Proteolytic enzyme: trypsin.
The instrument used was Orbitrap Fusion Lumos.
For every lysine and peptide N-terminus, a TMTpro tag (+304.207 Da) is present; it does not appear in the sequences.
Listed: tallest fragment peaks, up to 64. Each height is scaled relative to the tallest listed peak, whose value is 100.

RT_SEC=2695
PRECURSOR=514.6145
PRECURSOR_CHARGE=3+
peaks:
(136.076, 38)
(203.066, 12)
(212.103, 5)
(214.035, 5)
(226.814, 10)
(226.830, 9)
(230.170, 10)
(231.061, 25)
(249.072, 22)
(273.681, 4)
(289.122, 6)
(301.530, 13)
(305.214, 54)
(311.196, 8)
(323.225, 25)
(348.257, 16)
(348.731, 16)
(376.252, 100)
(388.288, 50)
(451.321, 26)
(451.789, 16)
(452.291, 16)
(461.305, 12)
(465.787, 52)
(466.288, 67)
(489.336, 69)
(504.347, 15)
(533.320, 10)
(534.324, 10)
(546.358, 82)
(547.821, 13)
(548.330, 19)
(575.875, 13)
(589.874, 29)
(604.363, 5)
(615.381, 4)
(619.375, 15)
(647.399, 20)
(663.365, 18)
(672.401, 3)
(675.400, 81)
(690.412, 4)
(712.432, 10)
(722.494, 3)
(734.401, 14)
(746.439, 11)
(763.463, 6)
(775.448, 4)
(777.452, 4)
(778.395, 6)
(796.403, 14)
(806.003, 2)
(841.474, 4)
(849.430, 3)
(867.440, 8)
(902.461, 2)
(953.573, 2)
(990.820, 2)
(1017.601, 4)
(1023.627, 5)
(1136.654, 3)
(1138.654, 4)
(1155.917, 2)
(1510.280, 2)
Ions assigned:
249.072: y2
796.403: y4
867.440: y5
376.252: b1
489.336: b2
546.358: b3
675.400: b4
746.439: b5
589.874: b6^2
231.061: y2-18
778.395: y4-18
849.430: y5-18
348.257: a1
504.347: int AK
619.375: int AKD
663.365: int KDD
690.412: int GEAK
734.401: int AKDD
305.214: intact tag
Best hit: AIGEAKDDD
Reliability: very strong
Close rivals: n/a
Formula: C53[13C]14H110N12[15N]4O24; Theoretical neutral mass: 1540.8230 Da; Mass error: -0.9 ppm; Share of listed intensity explained: 51%; Backbone bonds with an ion: 7 of 8; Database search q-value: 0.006